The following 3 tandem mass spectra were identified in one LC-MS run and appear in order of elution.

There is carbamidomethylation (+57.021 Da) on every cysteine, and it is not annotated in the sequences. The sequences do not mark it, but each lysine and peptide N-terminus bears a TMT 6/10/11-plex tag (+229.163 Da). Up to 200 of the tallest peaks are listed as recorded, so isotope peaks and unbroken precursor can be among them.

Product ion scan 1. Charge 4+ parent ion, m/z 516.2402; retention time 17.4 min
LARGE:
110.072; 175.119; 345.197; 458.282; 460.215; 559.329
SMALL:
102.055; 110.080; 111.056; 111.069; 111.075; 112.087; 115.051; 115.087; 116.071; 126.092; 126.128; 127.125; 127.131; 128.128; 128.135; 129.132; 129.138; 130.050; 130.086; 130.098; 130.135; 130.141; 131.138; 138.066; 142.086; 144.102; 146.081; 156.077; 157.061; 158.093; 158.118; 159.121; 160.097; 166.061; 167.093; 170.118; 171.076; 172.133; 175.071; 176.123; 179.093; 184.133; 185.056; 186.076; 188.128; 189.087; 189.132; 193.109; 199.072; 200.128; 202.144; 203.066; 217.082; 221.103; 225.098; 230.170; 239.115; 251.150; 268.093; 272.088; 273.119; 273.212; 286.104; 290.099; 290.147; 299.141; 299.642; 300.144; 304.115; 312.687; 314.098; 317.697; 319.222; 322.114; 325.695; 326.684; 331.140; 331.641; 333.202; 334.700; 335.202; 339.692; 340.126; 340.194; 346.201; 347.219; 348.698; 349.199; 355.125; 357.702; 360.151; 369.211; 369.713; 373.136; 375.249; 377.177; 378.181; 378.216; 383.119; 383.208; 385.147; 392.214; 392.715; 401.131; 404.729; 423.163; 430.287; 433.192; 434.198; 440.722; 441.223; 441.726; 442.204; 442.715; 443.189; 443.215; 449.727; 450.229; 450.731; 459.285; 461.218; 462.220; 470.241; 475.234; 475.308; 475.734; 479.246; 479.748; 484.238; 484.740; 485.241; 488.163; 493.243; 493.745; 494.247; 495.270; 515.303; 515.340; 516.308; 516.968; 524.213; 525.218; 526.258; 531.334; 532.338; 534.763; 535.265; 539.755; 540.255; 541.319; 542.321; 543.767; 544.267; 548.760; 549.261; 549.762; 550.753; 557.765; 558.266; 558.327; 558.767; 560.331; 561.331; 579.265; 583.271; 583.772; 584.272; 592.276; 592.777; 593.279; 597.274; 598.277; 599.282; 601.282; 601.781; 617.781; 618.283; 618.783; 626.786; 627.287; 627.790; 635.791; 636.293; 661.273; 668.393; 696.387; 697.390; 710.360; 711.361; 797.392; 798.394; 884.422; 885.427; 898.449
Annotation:
102.06  Imm-E
110.07  Imm-H
112.09  Imm-R-NH3
126.13  reporter
127.13  reporter
127.13  reporter
128.13  reporter
128.14  reporter
129.13  reporter
129.14  reporter
130.14  reporter
130.14  reporter
131.14  reporter
157.06  internal SS-H2O
158.09  y(1)-NH3
175.07  internal SS
175.12  y(1)
176.12  y(1) 13C
185.06  internal SD-H2O
189.09  internal SE-CO
199.07  internal SE-H2O
203.07  internal SD
217.08  internal SE
221.10  internal TH-H2O
225.10  internal HS
230.17  whole tag
239.12  internal TH
251.15  internal LH
272.09  internal SDS-H2O
273.12  y(2)-NH3
286.10  internal SES-H2O
290.10  internal SDS
290.15  y(2)
299.14  y(5)-CH4SO 2+
299.64  y(5)-CH4SO 2+ 13C
300.14  y(5)-CH4SO 2+ 13C2
304.12  internal SES
322.11  internal HSD-H2O
331.14  y(5) 2+
331.64  y(5) 2+ 13C
339.69  b(4)-H2O 2+
340.13  internal HSD
340.19  b(4)-H2O 2+ 13C
345.20  b(1)
346.20  b(1) 13C
348.70  b(4) 2+
349.20  b(4) 2+ 13C
360.15  y(3)-NH3
377.18  y(3)
378.18  y(3) 13C
383.21  b(5)-H2O 2+
392.21  b(5) 2+
392.72  b(5) 2+ 13C
430.29  a(2)
440.72  b(6)-H2O 2+
441.22  b(6)-H2O 2+ 13C
441.73  b(6)-H2O 2+ 13C2
449.73  b(6) 2+
450.23  b(6) 2+ 13C
450.73  b(6) 2+ 13C2
458.28  b(2)
459.29  b(2) 13C
460.22  y(4)-CH4SO
461.22  y(4)-CH4SO 13C
462.22  y(4)-CH4SO 13C2
484.24  b(7)-H2O 2+
484.74  b(7)-H2O 2+ 13C
485.24  b(7)-H2O 2+ 13C2
493.24  b(7) 2+
493.75  b(7) 2+ 13C
494.25  b(7) 2+ 13C2
524.21  y(4)
525.22  y(4) 13C
531.33  a(3)
532.34  a(3) 13C
541.32  b(3)-H2O
542.32  b(3)-H2O 13C
548.76  b(8)-H2O 2+
549.26  b(8)-H2O 2+ 13C
549.76  b(8)-H2O 2+ 13C2
557.77  b(8) 2+
558.27  b(8) 2+ 13C
558.77  b(8) 2+ 13C2
559.33  b(3)
560.33  b(3) 13C
561.33  b(3) 13C2
592.28  b(9)-H2O 2+
592.78  b(9)-H2O 2+ 13C
593.28  b(9)-H2O 2+ 13C2
597.27  y(5)-CH4SO
598.28  y(5)-CH4SO 13C
599.28  y(5)-CH4SO 13C2
601.28  b(9) 2+
601.78  b(9) 2+ 13C
635.79  b(10)-H2O 2+
636.29  b(10)-H2O 2+ 13C
661.27  y(5)
668.39  a(4)
696.39  b(4)
697.39  b(4) 13C
710.36  y(6)-CH4SO
711.36  y(6)-CH4SO 13C
797.39  y(7)-CH4SO
798.39  y(7)-CH4SO 13C
884.42  y(8)-CH4SO
885.43  y(8)-CH4SO 13C
898.45  b(6)
Rank 1: DLTHSDSESSLHM[Oxidation]SDR
Match probability: 99%
Modifications: oxidation on M13
Formula: C79[13C]4H133N24[15N]O34S
Theoretical neutral mass: 2060.9272 Da
Bond coverage: 14 of 15
Residues the ladder does not order: S10-L11

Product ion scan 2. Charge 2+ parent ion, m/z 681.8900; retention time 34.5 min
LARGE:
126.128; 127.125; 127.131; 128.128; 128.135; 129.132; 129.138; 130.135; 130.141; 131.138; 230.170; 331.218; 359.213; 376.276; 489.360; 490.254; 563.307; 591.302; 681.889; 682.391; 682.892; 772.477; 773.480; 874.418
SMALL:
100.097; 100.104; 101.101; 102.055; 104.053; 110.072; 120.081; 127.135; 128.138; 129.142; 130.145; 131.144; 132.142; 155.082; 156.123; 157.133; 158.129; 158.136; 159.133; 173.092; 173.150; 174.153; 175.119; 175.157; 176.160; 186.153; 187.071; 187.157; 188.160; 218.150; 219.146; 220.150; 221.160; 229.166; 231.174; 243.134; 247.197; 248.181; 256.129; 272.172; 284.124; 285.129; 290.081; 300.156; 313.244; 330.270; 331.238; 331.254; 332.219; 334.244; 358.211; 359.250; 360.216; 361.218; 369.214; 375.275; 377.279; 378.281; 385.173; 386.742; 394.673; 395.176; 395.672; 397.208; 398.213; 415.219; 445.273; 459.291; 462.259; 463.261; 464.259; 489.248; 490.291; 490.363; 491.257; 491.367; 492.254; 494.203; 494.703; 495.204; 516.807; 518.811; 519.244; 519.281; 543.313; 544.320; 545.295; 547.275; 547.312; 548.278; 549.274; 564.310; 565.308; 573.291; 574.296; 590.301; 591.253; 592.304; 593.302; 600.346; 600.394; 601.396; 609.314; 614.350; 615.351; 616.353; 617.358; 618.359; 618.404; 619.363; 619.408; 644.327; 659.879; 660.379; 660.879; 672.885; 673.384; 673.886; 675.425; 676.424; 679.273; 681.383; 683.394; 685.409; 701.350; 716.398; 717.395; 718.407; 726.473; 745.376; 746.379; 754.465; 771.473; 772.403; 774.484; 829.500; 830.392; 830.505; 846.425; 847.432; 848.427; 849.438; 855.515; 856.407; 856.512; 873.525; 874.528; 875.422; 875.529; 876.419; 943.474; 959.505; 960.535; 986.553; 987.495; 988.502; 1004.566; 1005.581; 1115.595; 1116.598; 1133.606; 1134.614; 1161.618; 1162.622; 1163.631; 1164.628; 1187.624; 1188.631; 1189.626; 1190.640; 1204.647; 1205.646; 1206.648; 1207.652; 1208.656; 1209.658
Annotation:
102.06  Imm-E
104.05  Imm-M
126.13  reporter
127.13  reporter
127.13  reporter
127.14  reporter
128.13  reporter
128.14  reporter
128.14  reporter
129.13  reporter
129.14  reporter
129.14  reporter
130.14  reporter
130.14  reporter
130.15  reporter
131.14  reporter
131.14  reporter
132.14  reporter 13C
155.08  internal PG
187.07  internal GE
230.17  whole tag
231.17  whole tag 13C
243.13  internal EI
256.13  internal TPG
284.12  internal PGE
285.13  internal PGE 13C
300.16  internal GEI
331.22  a(1)
332.22  a(1) 13C
359.21  b(1)
359.25  y(1)-NH3
360.22  b(1) 13C
361.22  b(1) 13C2
376.28  y(1)
377.28  y(1) 13C
378.28  y(1) 13C2
385.17  internal TPGE
386.74  y(5) 2+
397.21  internal PGEI
398.21  internal PGEI 13C
462.26  a(2)
463.26  a(2) 13C
489.36  y(2)
490.25  b(2)
490.36  y(2) 13C
491.26  b(2) 13C
491.37  y(2) 13C2
563.31  a(3)
564.31  a(3) 13C
573.29  b(3)-H2O
574.30  b(3)-H2O 13C
591.30  b(3)
592.30  b(3) 13C
600.39  y(3)-H2O
601.40  y(3)-H2O 13C
618.40  y(3)
619.41  y(3) 13C
672.89  parent-H2O 2+
673.38  parent-H2O 2+ 13C
673.89  parent-H2O 2+ 13C2
675.43  y(4)
676.42  y(4) 13C
681.89  parent 2+
682.39  parent 2+ 13C
682.89  parent 2+ 13C2
683.39  parent 2+ 13C3
745.38  b(5)
746.38  b(5) 13C
754.47  y(5)-H2O
772.48  y(5)
773.48  y(5) 13C
774.48  y(5) 13C2
846.43  a(6)
847.43  a(6) 13C
855.52  y(6)-H2O
856.41  b(6)-H2O
856.51  y(6)-H2O 13C
873.53  y(6)
874.42  b(6)
874.53  y(6) 13C
875.42  b(6) 13C
875.53  y(6) 13C2
876.42  b(6) 13C2
959.51  a(7)
986.55  y(7)-H2O
987.50  b(7)
988.50  b(7) 13C
1004.57  y(7)
Rank 1: EMTPGEIK
Match probability: 99%
Modifications: only the fixed ones
Formula: C54[13C]8H105N11[15N]2O18S
Theoretical neutral mass: 1361.7630 Da
Bond coverage: 7 of 7
Residues the ladder does not order: none

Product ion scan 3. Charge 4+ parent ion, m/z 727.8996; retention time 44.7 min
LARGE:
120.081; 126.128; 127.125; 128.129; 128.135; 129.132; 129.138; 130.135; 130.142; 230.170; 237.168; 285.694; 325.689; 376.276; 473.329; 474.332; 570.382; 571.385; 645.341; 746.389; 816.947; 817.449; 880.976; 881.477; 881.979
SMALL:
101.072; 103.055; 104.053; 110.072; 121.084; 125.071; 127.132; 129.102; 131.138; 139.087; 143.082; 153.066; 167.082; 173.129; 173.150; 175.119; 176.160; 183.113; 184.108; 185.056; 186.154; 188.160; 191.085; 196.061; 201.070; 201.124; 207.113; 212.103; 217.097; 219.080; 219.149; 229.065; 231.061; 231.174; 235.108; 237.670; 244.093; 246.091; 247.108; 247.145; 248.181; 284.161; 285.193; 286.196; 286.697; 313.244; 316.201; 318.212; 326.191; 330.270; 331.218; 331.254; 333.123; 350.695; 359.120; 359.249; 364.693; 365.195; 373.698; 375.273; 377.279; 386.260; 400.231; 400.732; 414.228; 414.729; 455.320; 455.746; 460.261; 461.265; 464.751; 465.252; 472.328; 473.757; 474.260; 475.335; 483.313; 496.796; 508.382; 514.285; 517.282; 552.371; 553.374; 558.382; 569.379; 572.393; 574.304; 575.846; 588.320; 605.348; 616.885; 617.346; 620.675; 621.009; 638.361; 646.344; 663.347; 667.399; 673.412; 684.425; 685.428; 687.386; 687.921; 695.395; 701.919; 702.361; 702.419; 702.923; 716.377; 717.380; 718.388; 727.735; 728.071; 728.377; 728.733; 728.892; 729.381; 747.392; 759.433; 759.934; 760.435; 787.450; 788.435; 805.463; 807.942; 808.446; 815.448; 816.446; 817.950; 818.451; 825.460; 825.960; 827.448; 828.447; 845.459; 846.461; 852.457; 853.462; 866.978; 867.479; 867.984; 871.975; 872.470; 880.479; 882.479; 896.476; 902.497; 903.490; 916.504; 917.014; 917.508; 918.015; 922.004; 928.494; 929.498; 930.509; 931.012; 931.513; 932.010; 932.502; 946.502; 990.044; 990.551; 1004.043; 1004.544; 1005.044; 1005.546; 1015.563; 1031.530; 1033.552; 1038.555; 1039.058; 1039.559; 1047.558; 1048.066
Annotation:
101.07  Imm-Q
104.05  Imm-M
120.08  Imm-F
121.08  Imm-F 13C
126.13  reporter
127.13  reporter
127.13  reporter
128.13  reporter
128.14  reporter
129.13  reporter
129.14  reporter
130.14  reporter
130.14  reporter
131.14  reporter
173.13  internal TV-CO
183.11  internal TV-H2O
184.11  internal NP-CO
191.09  internal SM-CO
201.07  internal SM-H2O
201.12  internal TV
207.11  internal FS-CO
212.10  internal NP
217.10  internal FS-H2O
219.08  internal SM
219.15  internal VF-CO
230.17  whole tag
231.06  internal DD
231.17  whole tag 13C
235.11  internal FS
237.17  y(2) 2+
237.67  y(2) 2+ 13C
244.09  internal DQ
246.09  internal MN
247.15  internal VF
285.69  y(3) 2+
286.20  y(3) 2+ 13C
286.70  y(3) 2+ 13C2
331.22  b(1)
333.12  internal SMN
359.12  internal DDQ
359.25  y(1)-NH3
376.28  y(1)
377.28  y(1) 13C
455.32  y(2)-H2O
460.26  b(2)
461.27  b(2) 13C
473.33  y(2)
474.33  y(2) 13C
475.34  y(2) 13C2
517.28  b(3)
552.37  y(3)-H2O
553.37  y(3)-H2O 13C
558.38  internal TVK
570.38  y(3)
571.39  y(3) 13C
572.39  y(3) 13C2
574.30  b(4)
588.32  internal KDD
617.35  a(5)
645.34  b(5)
646.34  b(5) 13C
667.40  y(4)-NH3
673.41  internal TVKD
684.43  y(4)
685.43  y(4) 13C
687.39  internal VKDD
701.92  b(10) 2+
702.42  b(10) 2+ 13C
702.92  b(10) 2+ 13C2
716.38  internal KDDQ
717.38  internal KDDQ 13C
746.39  b(6)
747.39  b(6) 13C
759.43  b(11) 2+
759.93  b(11) 2+ 13C
760.44  b(11) 2+ 13C2
807.94  b(12)-H2O 2+
808.45  b(12)-H2O 2+ 13C
816.95  b(12) 2+
817.45  b(12) 2+ 13C
817.95  b(12) 2+ 13C2
818.45  b(12) 2+ 13C3
827.45  b(7)-H2O
828.45  b(7)-H2O 13C
845.46  b(7)
846.46  b(7) 13C
871.98  b(13)-H2O 2+
872.47  b(13)-H2O 2+ 13C
880.98  b(13) 2+
881.48  b(13) 2+ 13C
881.98  b(13) 2+ 13C2
882.48  b(13) 2+ 13C3
902.50  y(6)
922.00  b(14)-NH3 2+
928.49  b(8)-H2O
929.50  b(8)-H2O 13C
930.51  b(14) 2+
931.01  b(14) 2+ 13C
931.51  b(14) 2+ 13C2
932.01  b(14) 2+ 13C3
946.50  b(8)
1004.04  b(15) 2+
1004.54  b(15) 2+ 13C
1005.04  b(15) 2+ 13C2
1005.55  b(15) 2+ 13C3
1038.56  b(16)-H2O 2+
1039.06  b(16)-H2O 2+ 13C
1039.56  b(16)-H2O 2+ 13C2
1047.56  b(16) 2+
1048.07  b(16) 2+ 13C
Rank 1: TEGGATVTVKDDQVFSMNPPK
Match probability: 99%
Modifications: only the fixed ones
Formula: C119[13C]12H213N28[15N]3O40S
Theoretical neutral mass: 2907.5620 Da
Bond coverage: 19 of 20
Residues the ladder does not order: V9-K10

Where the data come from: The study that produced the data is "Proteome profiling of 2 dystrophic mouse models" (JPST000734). The sample is from Mus musculus. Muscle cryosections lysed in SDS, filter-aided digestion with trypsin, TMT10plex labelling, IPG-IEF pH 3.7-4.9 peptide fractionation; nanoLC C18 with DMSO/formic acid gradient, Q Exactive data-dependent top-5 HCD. Sample details: strain: C57BL/6 background; material: tibialis anterior muscle; health: mixed: healthy and Duchenne muscular dystrophy models; multiplexed genotypes: wild type, mdx, mdx52 (3 mice each); fraction: IEF fraction 47. Protease used: trypsin. Data were collected with HCD fragmentation on Q Exactive.